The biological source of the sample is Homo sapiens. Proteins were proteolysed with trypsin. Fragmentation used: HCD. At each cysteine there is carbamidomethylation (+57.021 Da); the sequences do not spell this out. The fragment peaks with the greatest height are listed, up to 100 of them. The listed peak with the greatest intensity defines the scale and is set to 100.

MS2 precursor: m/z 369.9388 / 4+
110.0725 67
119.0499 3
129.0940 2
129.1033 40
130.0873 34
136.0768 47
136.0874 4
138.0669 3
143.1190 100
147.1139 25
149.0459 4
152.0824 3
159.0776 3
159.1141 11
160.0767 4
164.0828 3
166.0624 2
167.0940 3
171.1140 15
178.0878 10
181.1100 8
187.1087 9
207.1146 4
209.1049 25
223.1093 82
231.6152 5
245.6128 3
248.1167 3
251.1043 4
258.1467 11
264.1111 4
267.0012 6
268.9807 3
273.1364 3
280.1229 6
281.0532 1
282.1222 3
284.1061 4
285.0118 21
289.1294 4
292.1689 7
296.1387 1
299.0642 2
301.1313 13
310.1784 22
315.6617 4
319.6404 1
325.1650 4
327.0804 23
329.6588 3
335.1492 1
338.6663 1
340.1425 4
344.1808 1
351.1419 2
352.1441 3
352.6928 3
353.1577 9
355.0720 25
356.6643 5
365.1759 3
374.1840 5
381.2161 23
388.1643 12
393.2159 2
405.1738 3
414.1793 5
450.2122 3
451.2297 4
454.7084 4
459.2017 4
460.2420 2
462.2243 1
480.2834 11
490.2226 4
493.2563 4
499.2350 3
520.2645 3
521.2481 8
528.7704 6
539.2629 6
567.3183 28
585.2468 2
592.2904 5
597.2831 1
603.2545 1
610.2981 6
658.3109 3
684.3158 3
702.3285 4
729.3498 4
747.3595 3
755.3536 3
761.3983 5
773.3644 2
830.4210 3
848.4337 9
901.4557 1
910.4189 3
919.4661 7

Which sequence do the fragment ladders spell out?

A neutral mass of 1475.726 Da follows from the precursor at m/z 369.9388 with charge 4+.

In the y series, reading runs from the C-terminus and begins at water plus a proton (19.018):
y1 147.1139: +128.0961 = K
y2 310.1784: +163.0645 = Y
y3 381.2161: +71.0377 = A
y4 480.2834: +99.0673 = V
y5 567.3183: +87.0349 = S
y7 761.3983: +194.0800 = perhaps G + H (order unknown)
y8 848.4337: +87.0354 = S
y9 919.4661: +71.0324 = A
From the end of the y ladder to the whole peptide (MH+): 557.27 = an unresolved gap

b ladder from the N-terminus, baseline proton = 1.007:
b2 171.1140: +170.1067 = perhaps A + V, or G + L/I (order unknown)
b3 258.1467: +87.0327 = S
b(n) 773.3644: +515.2177 = an unresolved gap
b(n) 910.4189: +137.0545 = H

b 258.1467 plus y 919.4661 differs from the neutral mass plus two protons by 300.13 = perhaps H + Y, or N + W (order unknown)
b 773.3644 plus y 761.3983 differs from the neutral mass plus two protons by 57.02 = G

That gives {170.1067}S{300.13}ASGHSVAYK; these steps do not settle the rest.

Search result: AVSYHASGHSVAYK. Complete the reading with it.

AV accounts for the 170.1067 gap (calc. 170.106).
YH accounts for the 300.13 gap (calc. 300.122).
The peptide's calculated mass is 1475.716 Da.

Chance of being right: 99%
Assignments:
Imm-H: 110.0725
y1-H2O: 129.1033
y1-NH3: 130.0873
Imm-Y: 136.0768
a2: 143.1190
y1: 147.1139
internal AS: 159.0776
internal VS-CO: 159.1141
b2: 171.1140
internal HA-CO: 181.1100
internal VS: 187.1087
internal HA: 209.1049
internal SY-CO: 223.1093
internal SY: 251.1043
b3: 258.1467
internal SGH-H2O: 264.1111
internal YH-CO: 273.1364
internal SGH: 282.1222
y2-H2O: 292.1689
internal HAS: 296.1387
internal YH: 301.1313
y2: 310.1784
y6-NH3^2+: 344.1808
y6^2+: 352.6928
internal HASG: 353.1577
y3: 381.2161
internal SYH: 388.1643
y9-H2O^2+: 451.2297
internal SYHA: 459.2017
y9^2+: 460.2420
y4: 480.2834
b10-H2O^2+: 490.2226
b10^2+: 499.2350
y10^2+: 528.7704
y5: 567.3183
y11^2+: 610.2981
b8-H2O: 755.3536
y7: 761.3983
b8: 773.3644
y8-H2O: 830.4210
y8: 848.4337
y9-H2O: 901.4557
b9: 910.4189
y9: 919.4661